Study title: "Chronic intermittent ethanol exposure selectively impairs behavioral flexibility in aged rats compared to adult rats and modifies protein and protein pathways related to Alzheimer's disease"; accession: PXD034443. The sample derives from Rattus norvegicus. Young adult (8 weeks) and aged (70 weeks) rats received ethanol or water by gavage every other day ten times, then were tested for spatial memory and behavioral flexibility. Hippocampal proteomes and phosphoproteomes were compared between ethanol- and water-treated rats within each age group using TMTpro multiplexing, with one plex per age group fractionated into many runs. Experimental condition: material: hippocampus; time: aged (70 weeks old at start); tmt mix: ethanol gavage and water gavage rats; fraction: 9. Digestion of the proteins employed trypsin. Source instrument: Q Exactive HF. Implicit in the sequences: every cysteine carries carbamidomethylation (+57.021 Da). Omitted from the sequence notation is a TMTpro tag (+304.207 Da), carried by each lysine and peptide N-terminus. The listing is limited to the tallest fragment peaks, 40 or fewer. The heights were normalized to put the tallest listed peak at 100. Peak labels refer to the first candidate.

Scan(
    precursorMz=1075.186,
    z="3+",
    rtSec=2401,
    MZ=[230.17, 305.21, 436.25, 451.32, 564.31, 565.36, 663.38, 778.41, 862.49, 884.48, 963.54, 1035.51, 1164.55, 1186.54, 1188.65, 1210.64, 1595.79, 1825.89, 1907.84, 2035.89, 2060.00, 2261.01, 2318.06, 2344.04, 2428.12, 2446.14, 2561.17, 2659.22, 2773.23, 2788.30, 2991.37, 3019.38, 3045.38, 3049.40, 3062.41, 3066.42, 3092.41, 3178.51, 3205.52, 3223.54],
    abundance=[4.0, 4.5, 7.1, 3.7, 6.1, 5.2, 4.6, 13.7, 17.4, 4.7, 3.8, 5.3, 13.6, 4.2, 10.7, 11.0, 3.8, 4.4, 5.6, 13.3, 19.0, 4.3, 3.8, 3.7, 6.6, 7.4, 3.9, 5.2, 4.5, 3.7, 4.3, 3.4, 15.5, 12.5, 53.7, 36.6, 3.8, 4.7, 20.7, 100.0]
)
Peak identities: 451.32 y1 +K, 565.36 y2 +N, 862.49 y5 +PAE, 963.54 y6 +T, 1188.65 y8 +PQ, 1595.79 y11 +E(na)QQ, 1825.89 y13 +TE, 2060.00 y15 +PH, 2446.14 y18 +QEE, 2561.17 y19 +D, 2788.30 y21 +QV, 436.25 b1 +M, 564.31 b2 +Q, 663.38 b3 +V, 778.41 b4 +D, 1035.51 b6 +QE, 1164.55 b7 +E, 1907.84 b13, 2035.89 b14 +Q, 2261.01 b16 +PQ, 2773.23 b21, 2428.12 y18-H2O, 2344.04 b17-H2O, 3223.54 parent, 305.21 intact tag
Likeliest peptide: MQVDQEEPHTEEQQPQTPAENK, carrying a sodium ion in place of a proton (+21.982 Da) at an undetermined site
Confidence in the match: 0.90
Alternative assignments: none